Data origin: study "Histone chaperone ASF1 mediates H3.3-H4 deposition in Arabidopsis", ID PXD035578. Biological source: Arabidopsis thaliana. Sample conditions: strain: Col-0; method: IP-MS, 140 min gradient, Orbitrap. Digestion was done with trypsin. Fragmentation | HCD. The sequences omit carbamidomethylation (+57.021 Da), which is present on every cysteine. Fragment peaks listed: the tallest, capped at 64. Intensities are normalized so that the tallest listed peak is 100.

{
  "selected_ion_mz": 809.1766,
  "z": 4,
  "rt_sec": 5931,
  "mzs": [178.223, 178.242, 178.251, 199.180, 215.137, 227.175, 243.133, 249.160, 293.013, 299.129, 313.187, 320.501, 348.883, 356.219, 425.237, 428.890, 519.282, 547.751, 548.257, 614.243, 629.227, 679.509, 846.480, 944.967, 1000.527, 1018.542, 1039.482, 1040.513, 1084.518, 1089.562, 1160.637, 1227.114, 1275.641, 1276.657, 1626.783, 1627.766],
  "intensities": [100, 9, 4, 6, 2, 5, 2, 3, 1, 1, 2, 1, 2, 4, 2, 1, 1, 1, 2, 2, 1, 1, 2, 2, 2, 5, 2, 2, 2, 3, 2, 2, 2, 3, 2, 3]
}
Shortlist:
1. LLELPSKPTPTPAYVSTYDAAGDEVTKLEK, strong
Chemical formula: C146H233N33O49 | Precursor error: +0.6 ppm | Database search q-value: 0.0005 | Peptide ends: one end was not made by the enzyme | Order not shown by the fragments: L4-K7, P8-A13, Y14-V15, S16-Y18, G22-D23, E24-K30
Peak labels: y(7)+ 846.480; y(9)+ 1018.542; y(10)+ 1089.562; y(11)+ 1160.637; y(12)+ 1275.641; y(15)+ 1626.783; y(17)++ 944.967; y(23)++ 1227.114; b(2)+ 227.175; b(3)+ 356.219; y(9)-H2O+ 1000.527; a(2)+ 199.180